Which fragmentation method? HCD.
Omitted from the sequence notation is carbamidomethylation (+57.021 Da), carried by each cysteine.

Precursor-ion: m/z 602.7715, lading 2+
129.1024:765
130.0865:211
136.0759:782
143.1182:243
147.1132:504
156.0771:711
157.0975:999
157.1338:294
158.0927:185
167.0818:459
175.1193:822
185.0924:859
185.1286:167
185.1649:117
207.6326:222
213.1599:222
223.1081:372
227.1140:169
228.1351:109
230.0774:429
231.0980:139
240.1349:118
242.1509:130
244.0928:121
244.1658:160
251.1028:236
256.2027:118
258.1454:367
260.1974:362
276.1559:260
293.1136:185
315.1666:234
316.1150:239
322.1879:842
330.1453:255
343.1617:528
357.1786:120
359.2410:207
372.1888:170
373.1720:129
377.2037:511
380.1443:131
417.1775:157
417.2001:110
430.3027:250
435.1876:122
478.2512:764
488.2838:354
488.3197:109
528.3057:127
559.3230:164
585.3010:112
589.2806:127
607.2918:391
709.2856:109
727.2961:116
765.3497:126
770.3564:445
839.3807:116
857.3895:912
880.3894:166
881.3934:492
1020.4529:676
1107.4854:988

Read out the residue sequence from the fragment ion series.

The precursor ion (m/z 602.7715, charge 2+) has a neutral mass of 1203.528 Da.

Series: y; read from: C-terminus; start: water plus a proton (19.018):
y1 147.1132: +128.0954 = K
y2 276.1559: +129.0427 = E
y3 377.2037: +101.0478 = T
y4 478.2512: +101.0475 = T
y5 607.2918: +129.0406 = E
y6 770.3564: +163.0646 = Y
y7 857.3895: +87.0331 = S
y8 1020.4529: +163.0634 = Y
y9 1107.4854: +87.0325 = S
Beyond the last y ion, up to the whole peptide (MH+): 97.05 = P

b series, read from the N-terminus, starting from a proton (1.007):
b2 185.0924: +184.0851 = a mass that would fit P + S
b4 435.1876: +250.0952 = a mass that would fit S + Y
b6 727.2961: +292.1085 = a mass that would fit E + Y

It matches PSYSYETTEK, which is 1203.530 Da by calculation.

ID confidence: very high
Annotated peaks:
* 147.1132 = y1 +K
* 276.1559 = y2 +E
* 377.2037 = y3 +T
* 478.2512 = y4 +T
* 607.2918 = y5 +E
* 770.3564 = y6 +Y
* 857.3895 = y7 +S
* 1020.4529 = y8 +Y
* 1107.4854 = y9 +S
* 185.0924 = b2 +PS
* 435.1876 = b4 +YS
* 727.2961 = b6 +YE
* 129.1024 = y1-H2O
* 130.0865 = y1-NH3
* 258.1454 = y2-H2O
* 589.2806 = y5-H2O
* 839.3807 = y7-H2O
* 167.0818 = b2-H2O
* 330.1453 = b3-H2O
* 417.1775 = b4-H2O
* 709.2856 = b6-H2O
* 157.0975 = a2
* 223.1081 = int SY-CO
* 231.0980 = int ET
* 251.1028 = int SY
* 293.1136 = int YE
* 380.1443 = int SYE
* 136.0759 = Imm-Y